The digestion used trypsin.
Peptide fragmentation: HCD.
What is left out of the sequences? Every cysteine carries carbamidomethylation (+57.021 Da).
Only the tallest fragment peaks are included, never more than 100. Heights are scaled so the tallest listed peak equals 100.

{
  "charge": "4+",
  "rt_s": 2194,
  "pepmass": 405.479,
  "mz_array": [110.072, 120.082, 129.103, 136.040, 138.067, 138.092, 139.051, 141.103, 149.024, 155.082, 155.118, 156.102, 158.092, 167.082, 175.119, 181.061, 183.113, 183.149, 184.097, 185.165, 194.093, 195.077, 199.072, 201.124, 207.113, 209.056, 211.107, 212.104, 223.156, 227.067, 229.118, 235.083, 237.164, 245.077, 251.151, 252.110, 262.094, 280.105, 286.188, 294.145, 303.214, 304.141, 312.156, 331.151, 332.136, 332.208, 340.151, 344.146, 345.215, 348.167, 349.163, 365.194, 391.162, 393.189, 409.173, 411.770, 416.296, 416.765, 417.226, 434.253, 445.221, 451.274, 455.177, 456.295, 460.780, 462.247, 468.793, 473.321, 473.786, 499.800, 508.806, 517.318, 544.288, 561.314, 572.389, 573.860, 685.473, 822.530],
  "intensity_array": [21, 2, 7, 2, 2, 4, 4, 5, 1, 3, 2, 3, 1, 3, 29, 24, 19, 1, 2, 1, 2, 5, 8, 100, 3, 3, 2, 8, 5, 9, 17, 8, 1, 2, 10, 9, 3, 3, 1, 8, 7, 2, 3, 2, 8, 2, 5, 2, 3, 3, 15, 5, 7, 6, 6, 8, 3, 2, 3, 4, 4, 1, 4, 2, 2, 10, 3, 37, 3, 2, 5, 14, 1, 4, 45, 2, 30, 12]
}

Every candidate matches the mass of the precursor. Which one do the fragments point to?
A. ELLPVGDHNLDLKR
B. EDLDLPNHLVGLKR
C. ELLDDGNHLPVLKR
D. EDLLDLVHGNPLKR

The peptide is EDLDLPNHLVGLKR (B). Matches among the b and y ions: 3 for A, 14 for B, 5 for C and 7 for D.

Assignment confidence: near certain
Peaks accounted for: 175.119: y1, 303.214: y2, 416.296: y3, 473.321: y4, 237.164: y4^2, 572.389: y5, 685.473: y6, 822.530: y7, 411.770: y7^2, 468.793: y8^2, 517.318: y9^2, 345.215: y9^3, 573.860: y10^2, 245.077: b2, 158.092: y1-NH3, 286.188: y2-NH3, 456.295: y4-NH3, 508.806: y9-NH3^2, 227.067: b2-H2O, 340.151: b3-H2O, 455.177: b4-H2O, 344.146: internal-DLD, 349.163: internal-PNH, 365.194: internal-NHL, 462.247: internal-LPNH, 561.314: internal-PNHLV, 110.072: imm. H